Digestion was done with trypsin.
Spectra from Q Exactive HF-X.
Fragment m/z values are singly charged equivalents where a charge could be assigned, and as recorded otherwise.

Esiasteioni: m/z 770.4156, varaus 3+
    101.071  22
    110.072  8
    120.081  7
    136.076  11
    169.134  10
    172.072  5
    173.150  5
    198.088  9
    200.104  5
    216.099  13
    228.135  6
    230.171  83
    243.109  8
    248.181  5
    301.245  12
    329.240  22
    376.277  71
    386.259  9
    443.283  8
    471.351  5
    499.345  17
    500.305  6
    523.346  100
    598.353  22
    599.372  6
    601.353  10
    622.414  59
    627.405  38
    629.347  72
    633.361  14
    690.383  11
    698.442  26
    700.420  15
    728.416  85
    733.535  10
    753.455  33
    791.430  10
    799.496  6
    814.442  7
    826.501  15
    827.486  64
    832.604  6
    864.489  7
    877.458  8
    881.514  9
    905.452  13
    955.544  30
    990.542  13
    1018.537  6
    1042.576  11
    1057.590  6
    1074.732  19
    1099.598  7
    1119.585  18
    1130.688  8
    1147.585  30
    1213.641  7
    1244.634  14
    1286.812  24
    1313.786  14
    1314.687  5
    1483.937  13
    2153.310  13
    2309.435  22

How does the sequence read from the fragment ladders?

The precursor ion at m/z 770.4156 carries charge 3+, so its neutral mass is 2308.225 Da.

From a start of water plus a proton (19.018), the y ions read from the C-terminal end:
y1 376.277: +357.259 = K(+229.16)
y2 523.346: +147.069 = F
y3 622.414: +99.068 = V
y4 753.455: +131.041 = M
y5 881.514: +128.059 = Q
Difference between MH+ and the last y ion: 1427.72 = residues left unassigned

b ladder from the N-terminus, baseline proton = 1.007:
b1 329.240: +328.233 = V with the terminal +229.16
b2 443.283: +114.043 = N
b3 500.305: +57.022 = G
b4 629.347: +129.042 = E
b5 728.416: +99.069 = V
b6 827.486: +99.070 = V
b7 955.544: +128.058 = Q
b8 1042.576: +87.032 = S
b9 1099.598: +57.022 = G
b10 1213.641: +114.043 = N
b11 1314.687: +101.046 = T

The complement of y 881.514 lies 114.04 from b 1314.687: N

Result: (tmt)-VNGEVVQSGNTNQMVFK(tmt), 2308.225 Da (calculated).

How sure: 99%
Identified fragments:
101.071: immonium Q
120.081: immonium F
172.072: int(NG)
198.088: int(QS-H2O)
216.099: int(QS)
228.135: int(VQ)
230.171: whole tag
243.109: int(NQ)
301.245: a1+
329.240: b1+
376.277: y1+
443.283: b2+
500.305: b3+
523.346: y2+
601.353: a4+
622.414: y3+
629.347: b4+
700.420: a5+
728.416: b5+
753.455: y4+
827.486: b6+
864.489: y5-NH3+
881.514: y5+
955.544: b7+
1042.576: b8+
1099.598: b9+
1213.641: b10+
1314.687: b11+